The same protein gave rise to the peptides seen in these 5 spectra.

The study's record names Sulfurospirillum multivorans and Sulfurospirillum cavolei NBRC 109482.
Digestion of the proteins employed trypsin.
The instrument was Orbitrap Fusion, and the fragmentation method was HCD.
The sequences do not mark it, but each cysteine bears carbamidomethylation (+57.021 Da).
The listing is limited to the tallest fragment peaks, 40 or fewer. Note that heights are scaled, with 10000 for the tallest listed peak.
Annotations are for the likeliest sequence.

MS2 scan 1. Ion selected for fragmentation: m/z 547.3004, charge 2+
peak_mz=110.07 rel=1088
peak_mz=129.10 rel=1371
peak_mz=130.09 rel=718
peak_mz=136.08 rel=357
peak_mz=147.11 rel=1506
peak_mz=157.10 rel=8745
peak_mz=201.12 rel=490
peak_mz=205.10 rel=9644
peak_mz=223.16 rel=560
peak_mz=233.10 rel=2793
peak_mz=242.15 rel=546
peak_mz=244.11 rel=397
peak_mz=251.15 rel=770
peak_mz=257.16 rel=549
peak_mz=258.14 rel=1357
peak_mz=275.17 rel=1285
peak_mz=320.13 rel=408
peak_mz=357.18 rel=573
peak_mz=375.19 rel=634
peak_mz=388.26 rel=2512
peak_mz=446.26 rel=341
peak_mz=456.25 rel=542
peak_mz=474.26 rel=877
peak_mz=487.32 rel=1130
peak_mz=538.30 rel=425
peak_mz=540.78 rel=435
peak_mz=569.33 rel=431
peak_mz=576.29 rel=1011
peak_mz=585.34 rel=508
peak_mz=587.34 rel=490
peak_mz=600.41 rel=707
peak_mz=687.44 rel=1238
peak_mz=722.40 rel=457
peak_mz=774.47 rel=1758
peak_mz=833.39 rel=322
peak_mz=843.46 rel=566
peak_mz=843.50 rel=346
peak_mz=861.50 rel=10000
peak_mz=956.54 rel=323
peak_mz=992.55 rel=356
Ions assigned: 129.10: y_1-H2O, 130.09: y_1-NH3, 147.11: y_1, 201.12: int. SL, 205.10: a_2, 233.10: b_2, 242.15: int. LQ, 257.16: y_2-H2O, 258.14: y_2-NH3, 275.17: y_2, 320.13: b_3, 375.19: int. SSSL, 388.26: y_3, 487.32: y_4, 538.30: precursor-H2O^2, 600.41: y_5, 687.44: y_6, 774.47: y_7, 843.50: y_8-H2O, 861.50: y_8, 992.55: y_9
Top candidate: TMSSSLVLQK
Probability correct: 99%
Close rivals: n/a

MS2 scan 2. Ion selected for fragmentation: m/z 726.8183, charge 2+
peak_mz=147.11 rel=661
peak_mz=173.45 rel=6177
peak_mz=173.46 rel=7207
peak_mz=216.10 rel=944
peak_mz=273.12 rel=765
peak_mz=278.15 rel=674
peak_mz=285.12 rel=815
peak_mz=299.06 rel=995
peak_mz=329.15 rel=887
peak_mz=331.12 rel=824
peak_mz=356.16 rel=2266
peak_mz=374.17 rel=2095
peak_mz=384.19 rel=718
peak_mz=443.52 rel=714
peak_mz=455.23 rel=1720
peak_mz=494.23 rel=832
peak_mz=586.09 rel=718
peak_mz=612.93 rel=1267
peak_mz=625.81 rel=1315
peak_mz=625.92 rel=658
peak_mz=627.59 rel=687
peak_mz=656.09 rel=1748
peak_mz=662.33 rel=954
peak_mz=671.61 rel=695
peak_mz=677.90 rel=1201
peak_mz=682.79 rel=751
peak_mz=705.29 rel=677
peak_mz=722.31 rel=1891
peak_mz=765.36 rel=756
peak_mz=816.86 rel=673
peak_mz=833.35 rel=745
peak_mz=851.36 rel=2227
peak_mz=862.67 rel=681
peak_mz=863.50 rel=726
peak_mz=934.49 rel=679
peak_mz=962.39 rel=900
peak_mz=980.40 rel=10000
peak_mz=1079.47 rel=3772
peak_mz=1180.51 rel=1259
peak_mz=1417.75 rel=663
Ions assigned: 147.11: y_1, 216.10: int. NT, 273.12: b_3, 278.15: y_2, 331.12: int. NSE, 356.16: b_4-H2O, 374.17: b_4, 455.23: b_5-H2O, 494.23: y_4, 682.79: y_12-NH3^2, 705.29: y_6-NH3, 722.31: y_6, 833.35: y_7-H2O, 851.36: y_7, 962.39: y_8-H2O, 980.40: y_8, 1079.47: y_9, 1180.51: y_10
Top candidate: ASNTVEENNSEMK
Probability correct: 99%
Close rivals: n/a

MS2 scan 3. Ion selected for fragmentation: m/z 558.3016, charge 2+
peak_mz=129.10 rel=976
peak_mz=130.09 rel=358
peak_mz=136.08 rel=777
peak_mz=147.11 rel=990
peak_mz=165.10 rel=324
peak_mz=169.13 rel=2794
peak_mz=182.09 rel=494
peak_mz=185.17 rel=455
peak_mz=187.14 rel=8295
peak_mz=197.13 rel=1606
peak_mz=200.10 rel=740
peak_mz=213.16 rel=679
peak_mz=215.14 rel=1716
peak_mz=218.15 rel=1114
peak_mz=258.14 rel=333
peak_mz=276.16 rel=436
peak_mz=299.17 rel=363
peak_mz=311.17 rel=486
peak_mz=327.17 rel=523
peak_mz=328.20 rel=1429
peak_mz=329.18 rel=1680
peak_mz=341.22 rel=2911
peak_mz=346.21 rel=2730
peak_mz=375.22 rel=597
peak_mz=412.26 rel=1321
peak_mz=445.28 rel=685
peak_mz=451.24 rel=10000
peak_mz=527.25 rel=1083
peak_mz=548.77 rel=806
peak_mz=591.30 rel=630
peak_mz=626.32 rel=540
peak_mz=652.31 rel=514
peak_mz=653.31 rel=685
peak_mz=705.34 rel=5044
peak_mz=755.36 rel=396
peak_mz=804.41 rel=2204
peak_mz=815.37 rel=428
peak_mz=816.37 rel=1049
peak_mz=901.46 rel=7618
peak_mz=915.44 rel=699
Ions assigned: 129.10: y_1-H2O, 130.09: y_1-NH3, 147.11: y_1, 187.14: a_2, 197.13: b_2-H2O, 215.14: b_2, 258.14: y_2-H2O, 276.16: y_2, 311.17: int. PVN, 375.22: y_3, 451.24: y_8^2, 527.25: int. PVNTD, 591.30: y_5, 626.32: int. PVNTDV, 705.34: y_6, 804.41: y_7, 901.46: y_8
Top candidate: TLPVNTDVEK
Probability correct: 99%
Close rivals: n/a

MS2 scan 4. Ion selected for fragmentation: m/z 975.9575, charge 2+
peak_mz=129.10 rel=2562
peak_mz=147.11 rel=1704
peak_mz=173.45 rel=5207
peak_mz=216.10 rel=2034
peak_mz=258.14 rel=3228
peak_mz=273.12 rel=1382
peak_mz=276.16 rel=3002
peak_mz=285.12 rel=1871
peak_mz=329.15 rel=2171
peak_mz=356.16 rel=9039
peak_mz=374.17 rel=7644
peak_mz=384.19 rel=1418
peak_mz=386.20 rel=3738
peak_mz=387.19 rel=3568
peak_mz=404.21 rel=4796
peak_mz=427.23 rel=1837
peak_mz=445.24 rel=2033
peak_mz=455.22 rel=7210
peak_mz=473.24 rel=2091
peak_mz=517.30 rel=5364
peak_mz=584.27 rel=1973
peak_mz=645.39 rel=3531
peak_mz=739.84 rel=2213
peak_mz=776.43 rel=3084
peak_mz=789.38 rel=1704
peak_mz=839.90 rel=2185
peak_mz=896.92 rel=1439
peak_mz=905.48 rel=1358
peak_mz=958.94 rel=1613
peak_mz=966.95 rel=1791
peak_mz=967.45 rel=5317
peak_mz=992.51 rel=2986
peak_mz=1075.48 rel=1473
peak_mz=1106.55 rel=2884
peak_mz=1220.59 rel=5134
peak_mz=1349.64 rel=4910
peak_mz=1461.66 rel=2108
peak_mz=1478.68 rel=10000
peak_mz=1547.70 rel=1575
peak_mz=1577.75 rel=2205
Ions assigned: 129.10: y_1-H2O, 147.11: y_1, 216.10: int. NT, 258.14: y_2-H2O, 273.12: b_3, 276.16: y_2, 356.16: b_4-H2O, 374.17: b_4, 386.20: y_3-H2O, 387.19: y_3-NH3, 404.21: y_3, 445.24: a_5, 455.22: b_5-H2O, 473.24: b_5, 517.30: y_4, 584.27: b_6-H2O, 645.39: y_5, 739.84: y_12^2, 776.43: y_6, 789.38: y_13^2, 839.90: y_14^2, 896.92: y_15^2, 905.48: y_7, 966.95: precursor-H2O^2, 967.45: precursor-NH3^2, 992.51: y_8, 1106.55: y_9, 1220.59: y_10, 1349.64: y_11, 1461.66: y_12-NH3, 1478.68: y_12, 1547.70: b_14, 1577.75: y_13
Top candidate: ASNTVEENNSEMKIQEK
Probability correct: 99%
Close rivals: n/a

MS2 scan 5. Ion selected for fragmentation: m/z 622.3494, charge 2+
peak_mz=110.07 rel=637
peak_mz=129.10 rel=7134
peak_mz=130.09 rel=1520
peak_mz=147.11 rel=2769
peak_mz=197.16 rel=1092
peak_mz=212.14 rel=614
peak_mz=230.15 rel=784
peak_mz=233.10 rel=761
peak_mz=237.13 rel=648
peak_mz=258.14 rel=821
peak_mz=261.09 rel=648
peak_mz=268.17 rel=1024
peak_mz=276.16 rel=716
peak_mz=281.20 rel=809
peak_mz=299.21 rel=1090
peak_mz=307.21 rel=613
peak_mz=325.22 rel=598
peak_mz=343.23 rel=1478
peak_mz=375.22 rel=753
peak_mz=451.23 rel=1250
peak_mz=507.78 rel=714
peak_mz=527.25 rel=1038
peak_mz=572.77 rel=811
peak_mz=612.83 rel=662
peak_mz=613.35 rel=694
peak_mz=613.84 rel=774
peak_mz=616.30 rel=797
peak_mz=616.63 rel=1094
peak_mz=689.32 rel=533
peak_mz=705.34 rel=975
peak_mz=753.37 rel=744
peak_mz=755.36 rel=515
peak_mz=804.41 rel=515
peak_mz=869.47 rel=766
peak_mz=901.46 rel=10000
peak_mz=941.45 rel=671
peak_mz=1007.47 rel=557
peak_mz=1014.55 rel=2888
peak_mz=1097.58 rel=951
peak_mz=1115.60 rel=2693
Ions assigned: 129.10: y_1-H2O, 130.09: y_1-NH3, 147.11: y_1, 212.14: b_2-H2O, 230.15: b_2, 258.14: y_2-H2O, 276.16: y_2, 325.22: b_3-H2O, 343.23: b_3, 375.22: y_3, 451.23: y_8^2, 507.78: y_9^2, 527.25: int. PVNTD, 613.35: precursor-H2O^2, 613.84: precursor-NH3^2, 705.34: y_6, 804.41: y_7, 869.47: b_8, 901.46: y_8, 1014.55: y_9, 1097.58: b_10, 1115.60: y_10
Top candidate: KTLPVNTDVEK
Probability correct: 99%
Close rivals: n/a

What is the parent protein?
Alkyl hydroperoxide reductase C (SMUL_3225, A0AA86APB6, Sulfurospirillum multivorans).

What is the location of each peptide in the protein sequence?
ASNTVEENNSEMK (12-24), ASNTVEENNSEMKIQEK (12-28), TMSSSLVLQK (30-39), KTLPVNTDVEK (208-218), TLPVNTDVEK (209-218).

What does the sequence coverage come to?
They cover 38 of 234 residues (16%).